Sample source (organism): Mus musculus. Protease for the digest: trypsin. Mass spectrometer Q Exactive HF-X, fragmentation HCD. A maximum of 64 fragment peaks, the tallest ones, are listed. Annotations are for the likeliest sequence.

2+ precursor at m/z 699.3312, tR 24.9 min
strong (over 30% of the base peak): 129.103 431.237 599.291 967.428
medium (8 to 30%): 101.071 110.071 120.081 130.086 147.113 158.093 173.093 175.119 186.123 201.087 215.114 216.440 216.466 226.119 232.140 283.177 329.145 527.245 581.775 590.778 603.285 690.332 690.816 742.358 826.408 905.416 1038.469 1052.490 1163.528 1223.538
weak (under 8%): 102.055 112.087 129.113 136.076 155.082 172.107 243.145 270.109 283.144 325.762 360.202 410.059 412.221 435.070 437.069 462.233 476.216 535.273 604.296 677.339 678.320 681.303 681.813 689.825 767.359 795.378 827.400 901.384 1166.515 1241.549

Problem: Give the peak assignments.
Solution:
175.119 y1
232.140 y2
360.202 y3
431.237 y4
603.285 y6
599.291 y10^2+
201.087 b2
329.145 b3
476.216 b4
795.378 b6
967.428 b8
1038.469 b9
1166.515 b10
1223.538 b11
158.093 y1-NH3
215.114 y2-NH3
742.358 y7-NH3
905.416 y8-NH3
1052.490 y9-NH3
590.778 y10-NH3^2+
173.093 a2
690.332 p-H2O^2+
690.816 p-NH3^2+
101.071 immonium Q
102.055 immonium E
112.087 immonium R-NH3
120.081 immonium F
129.113 immonium R
136.076 immonium Y

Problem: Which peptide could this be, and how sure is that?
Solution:
1. AEQFYRGDAQGR - 0.99

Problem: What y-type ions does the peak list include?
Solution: y1, y2, y3, y4, y6 and y10.

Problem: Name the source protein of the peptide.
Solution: 2-oxoglutarate dehydrogenase-like, mitochondrial (Ogdhl, E9Q7L0), residues 396 to 407.

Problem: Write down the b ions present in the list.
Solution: b2, b3, b4, b6, b8, b9, b10 and b11.

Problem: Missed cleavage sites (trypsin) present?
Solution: 1 (after R6).